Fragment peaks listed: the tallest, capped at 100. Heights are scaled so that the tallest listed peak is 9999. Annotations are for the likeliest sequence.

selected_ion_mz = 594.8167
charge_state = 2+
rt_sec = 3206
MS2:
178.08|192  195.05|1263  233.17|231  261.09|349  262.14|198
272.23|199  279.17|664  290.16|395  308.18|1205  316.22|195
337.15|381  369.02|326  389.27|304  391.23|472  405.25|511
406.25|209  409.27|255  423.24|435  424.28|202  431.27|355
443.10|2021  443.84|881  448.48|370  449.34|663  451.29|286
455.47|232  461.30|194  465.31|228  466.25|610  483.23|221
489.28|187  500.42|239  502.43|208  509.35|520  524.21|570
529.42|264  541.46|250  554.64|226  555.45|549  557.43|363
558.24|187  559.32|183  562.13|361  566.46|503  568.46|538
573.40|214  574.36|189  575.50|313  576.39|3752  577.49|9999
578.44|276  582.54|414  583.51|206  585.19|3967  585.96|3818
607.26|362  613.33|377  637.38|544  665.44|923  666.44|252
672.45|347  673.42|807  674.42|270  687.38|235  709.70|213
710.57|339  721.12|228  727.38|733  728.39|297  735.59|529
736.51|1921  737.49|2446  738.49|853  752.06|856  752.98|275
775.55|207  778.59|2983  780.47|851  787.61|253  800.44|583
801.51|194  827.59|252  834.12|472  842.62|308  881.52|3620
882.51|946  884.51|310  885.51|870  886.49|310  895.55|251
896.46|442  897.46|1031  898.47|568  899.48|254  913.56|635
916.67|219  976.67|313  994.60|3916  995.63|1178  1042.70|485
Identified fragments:
195.05 → b2
290.16 → b3-H2O
308.18 → b3
389.27 → y3
391.23 → b4-H2O
409.27 → b4
502.43 → y4
524.21 → b5
665.44 → y5
666.44 → y5 isotope
687.38 → b6
780.47 → y6
800.44 → b7
801.51 → b7 isotope
881.52 → y7
882.51 → y7 isotope
885.51 → a8
895.55 → b8-H2O
913.56 → b8
976.67 → y8-H2O
994.60 → y8
995.63 → y8 isotope
1042.70 → b9
Plausible peptides:
  GHLTDYIIEK - 99%
Mods: none | Calculated monoisotopic mass: 1187.6186 Da | Precursor mass error: +0.2 ppm | Backbone bonds with an ion: 8 of 9 | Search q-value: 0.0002 | From protein: L-serine dehydratase (sdaB, Q17ZW7) | Position in protein: 53-62 | Measured neutral mass: 1187.619 Da | Stretches of unproven order: G1-H2

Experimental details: The material is from Clostridioides difficile 630. Recorded for this sample: strain: 630Δerm; material: cells; extract: cytosolic protein fraction; medium: brain heart infusion (BHI) complex medium; time: late exponential phase; internal standard: 15N-labelled cells grown on 15N-CDCM. Proteins were digested with trypsin. Note that the data were acquired on LTQ Orbitrap Velos with CID fragmentation. Fragment m/z values are accurate only to about 0.5.